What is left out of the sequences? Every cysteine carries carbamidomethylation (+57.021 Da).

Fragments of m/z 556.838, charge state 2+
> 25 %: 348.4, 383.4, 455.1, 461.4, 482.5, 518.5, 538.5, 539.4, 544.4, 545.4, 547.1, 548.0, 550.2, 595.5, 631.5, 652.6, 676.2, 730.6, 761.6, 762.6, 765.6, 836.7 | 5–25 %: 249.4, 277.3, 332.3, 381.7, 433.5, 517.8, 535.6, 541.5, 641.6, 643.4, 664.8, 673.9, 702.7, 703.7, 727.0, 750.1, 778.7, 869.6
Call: LYALGLVPTR[Label:13C(6)15N(4)]
Chance of being right: 99%
Alternatives: -
Formula: C46[13C]6H87N9[15N]4O13 | Share of listed intensity explained: 47% | Bonds covered: 6 of 9
Explained peaks: 482.5 -> y4 | 595.5 -> y5 | 652.6 -> y6 | 765.6 -> y7 | 836.7 -> y8 | 277.3 -> b2 | 348.4 -> b3 | 461.4 -> b4 | 518.5 -> b5 | 631.5 -> b6 | 730.6 -> b7 | 249.4 -> a2 | 433.5 -> a4 | 383.4 -> y3 or y7 2+

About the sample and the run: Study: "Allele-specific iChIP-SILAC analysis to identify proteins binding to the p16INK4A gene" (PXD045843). Source species: Homo sapiens. The sample: strain: HCT116; material: cells; treatment: anti-FLAG immunoprecipitation (iChIP of p16INK4A locus). Peptides were produced with trypsin as the protease. Instrument: LTQ Orbitrap Velos; fragmentation: CID. Fragments were measured at unit resolution, so match them within 0.5 m/z.